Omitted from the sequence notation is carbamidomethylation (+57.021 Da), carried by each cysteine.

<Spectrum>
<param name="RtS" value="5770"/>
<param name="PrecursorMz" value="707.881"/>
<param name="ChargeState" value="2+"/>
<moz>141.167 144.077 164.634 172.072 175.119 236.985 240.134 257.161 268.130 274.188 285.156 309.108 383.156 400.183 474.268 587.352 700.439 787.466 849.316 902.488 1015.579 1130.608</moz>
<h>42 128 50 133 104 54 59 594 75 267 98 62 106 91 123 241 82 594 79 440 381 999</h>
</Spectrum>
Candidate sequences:
#1 (carb)-QLDLDSILAEVR - medium
Labelled peaks: [(175.12, "y1"), (274.19, "y2"), (474.27, "y4"), (587.35, "y5"), (700.44, "y6"), (787.47, "y7"), (902.49, "y8"), (1015.58, "y9"), (1130.61, "y10"), (172.07, "b1"), (285.16, "b2"), (400.18, "b3"), (268.13, "b2-NH3"), (383.16, "b3-NH3"), (144.08, "a1"), (257.16, "a2")]

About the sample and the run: The biological source of the sample is Mus musculus. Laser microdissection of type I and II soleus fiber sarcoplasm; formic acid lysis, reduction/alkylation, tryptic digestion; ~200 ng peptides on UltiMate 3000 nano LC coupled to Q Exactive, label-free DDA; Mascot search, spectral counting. Sample conditions: material: soleus muscle fiber sarcoplasm, laser-microdissected; extract: tryptic digest. Protein digestion was performed with trypsin. The spectra were recorded on Q Exactive.